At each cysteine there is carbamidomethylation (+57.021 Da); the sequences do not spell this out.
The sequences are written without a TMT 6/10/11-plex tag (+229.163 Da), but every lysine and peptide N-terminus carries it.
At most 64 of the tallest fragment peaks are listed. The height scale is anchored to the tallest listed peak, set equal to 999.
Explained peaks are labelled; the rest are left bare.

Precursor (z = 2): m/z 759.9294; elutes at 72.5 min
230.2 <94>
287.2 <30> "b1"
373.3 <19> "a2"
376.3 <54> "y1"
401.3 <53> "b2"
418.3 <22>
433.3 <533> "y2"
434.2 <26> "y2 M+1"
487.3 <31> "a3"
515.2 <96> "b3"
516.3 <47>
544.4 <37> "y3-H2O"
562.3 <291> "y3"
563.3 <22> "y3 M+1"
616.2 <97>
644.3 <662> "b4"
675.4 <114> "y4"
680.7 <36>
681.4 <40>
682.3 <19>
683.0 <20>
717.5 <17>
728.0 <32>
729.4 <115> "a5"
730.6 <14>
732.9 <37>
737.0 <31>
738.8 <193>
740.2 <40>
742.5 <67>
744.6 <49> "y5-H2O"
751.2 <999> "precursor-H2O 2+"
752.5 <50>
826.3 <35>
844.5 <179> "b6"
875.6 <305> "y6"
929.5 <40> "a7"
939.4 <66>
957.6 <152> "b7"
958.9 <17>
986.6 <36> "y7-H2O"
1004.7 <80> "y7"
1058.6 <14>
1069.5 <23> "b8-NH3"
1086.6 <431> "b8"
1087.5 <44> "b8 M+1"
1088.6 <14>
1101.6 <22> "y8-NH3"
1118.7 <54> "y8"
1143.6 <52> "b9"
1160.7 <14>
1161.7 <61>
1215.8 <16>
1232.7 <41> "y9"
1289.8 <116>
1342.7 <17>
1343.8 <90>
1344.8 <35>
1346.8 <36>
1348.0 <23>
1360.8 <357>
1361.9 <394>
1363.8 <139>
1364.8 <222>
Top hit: GNNEISIEGK [99%]
Chemical formula: C59[13C]8H113N15[15N]2O22; Calculated mass: 1517.8455 Da; Mass error: -0.8 ppm; Matched intensity: 65%; Backbone bonds with an ion: 8 of 9; Protein: Dipeptidyl peptidase 1 (PAPYR_160, A0ABQ8UV17); Taxon: Paratrimastix pyriformis; Neutral mass: 1517.844 Da

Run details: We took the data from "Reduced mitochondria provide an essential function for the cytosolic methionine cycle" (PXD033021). The analysed material came from Paratrimastix pyriformis. Recorded for this sample: material: cells; tmt channels: differential centrifugation subcellular fractions (LOPIT). The protease here was trypsin. Spectra were recorded on Orbitrap Fusion using CID fragmentation. The fragment scans are low resolution (about ±0.5 m/z).